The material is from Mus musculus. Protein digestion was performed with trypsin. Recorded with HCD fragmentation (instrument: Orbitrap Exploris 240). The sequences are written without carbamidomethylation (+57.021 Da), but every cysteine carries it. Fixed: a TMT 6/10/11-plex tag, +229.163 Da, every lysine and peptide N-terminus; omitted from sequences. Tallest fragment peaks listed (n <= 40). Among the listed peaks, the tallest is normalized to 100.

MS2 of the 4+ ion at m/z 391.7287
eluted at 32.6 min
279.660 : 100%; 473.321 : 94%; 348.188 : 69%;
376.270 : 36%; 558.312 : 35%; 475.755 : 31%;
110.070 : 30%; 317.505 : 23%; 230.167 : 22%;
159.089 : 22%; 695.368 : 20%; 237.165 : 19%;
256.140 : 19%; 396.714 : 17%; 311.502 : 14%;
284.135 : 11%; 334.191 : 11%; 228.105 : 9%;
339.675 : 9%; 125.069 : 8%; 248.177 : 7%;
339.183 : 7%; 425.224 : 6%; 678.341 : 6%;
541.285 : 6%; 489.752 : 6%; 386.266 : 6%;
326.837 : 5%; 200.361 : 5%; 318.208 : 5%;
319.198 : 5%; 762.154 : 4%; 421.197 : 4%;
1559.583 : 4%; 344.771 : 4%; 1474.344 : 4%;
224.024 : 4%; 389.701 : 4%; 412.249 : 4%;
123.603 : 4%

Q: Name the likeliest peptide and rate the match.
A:
1. RGDHPWIPK 0.99

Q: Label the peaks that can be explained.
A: 376.270: y1, 473.321: y2, 237.165: y2^2, 386.266: b1, 558.312: b3, 279.660: b3^2, 695.368: b4, 348.188: b4^2, 396.714: b5^2, 489.752: b6^2, 326.837: b6^3, 541.285: b3-17, 678.341: b4-17, 339.183: b4-18^2, 339.675: b4-17^2, 256.140: int. PW-28, 284.135: int. PW, 110.070: immonium H, 159.089: immonium W, 230.167: whole tag

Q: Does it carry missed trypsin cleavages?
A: 1 in total, after R1.

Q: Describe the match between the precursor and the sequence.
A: The computed m/z is 391.7345; the error is therefore -14.7 ppm.